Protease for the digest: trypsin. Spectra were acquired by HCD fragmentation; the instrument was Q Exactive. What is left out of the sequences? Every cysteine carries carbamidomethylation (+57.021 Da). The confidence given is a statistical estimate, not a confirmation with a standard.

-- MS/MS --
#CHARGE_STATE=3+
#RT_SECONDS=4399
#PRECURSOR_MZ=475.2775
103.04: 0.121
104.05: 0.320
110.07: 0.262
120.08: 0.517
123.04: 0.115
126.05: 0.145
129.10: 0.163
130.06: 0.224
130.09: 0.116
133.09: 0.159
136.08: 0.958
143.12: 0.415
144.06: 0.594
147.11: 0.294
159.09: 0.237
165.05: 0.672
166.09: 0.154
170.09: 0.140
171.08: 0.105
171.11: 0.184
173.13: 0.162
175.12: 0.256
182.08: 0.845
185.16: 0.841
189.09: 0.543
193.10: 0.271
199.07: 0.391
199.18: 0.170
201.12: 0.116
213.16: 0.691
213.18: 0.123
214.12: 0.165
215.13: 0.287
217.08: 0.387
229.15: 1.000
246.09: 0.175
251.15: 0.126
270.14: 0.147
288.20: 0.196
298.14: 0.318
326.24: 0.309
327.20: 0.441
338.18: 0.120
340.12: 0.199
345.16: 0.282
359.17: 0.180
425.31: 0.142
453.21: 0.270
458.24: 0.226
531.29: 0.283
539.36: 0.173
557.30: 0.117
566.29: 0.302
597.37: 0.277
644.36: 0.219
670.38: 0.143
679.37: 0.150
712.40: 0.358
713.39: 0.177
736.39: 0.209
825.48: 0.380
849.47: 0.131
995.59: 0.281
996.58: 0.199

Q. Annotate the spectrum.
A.
* 110.07 = imm. H
* 129.10 = y1-H2O
* 130.09 = y1-NH3
* 147.11 = y1
* 189.09 = a2
* 199.07 = b2-H2O
* 217.08 = b2
* 298.14 = b3-H2O
* 597.37 = y5
* 712.40 = y6
* 825.48 = y7
* 995.59 = y9

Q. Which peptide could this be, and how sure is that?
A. {"DTVLGLLDSHLIK": "99%"}

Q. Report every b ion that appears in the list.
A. b2.

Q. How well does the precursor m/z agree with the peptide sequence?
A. From the calculated m/z, 475.2767, an error of +1.7 ppm follows.

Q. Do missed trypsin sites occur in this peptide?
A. There are none.

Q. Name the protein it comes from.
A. 14-3-3 protein sigma (SFN, P31947), residues 97 to 109.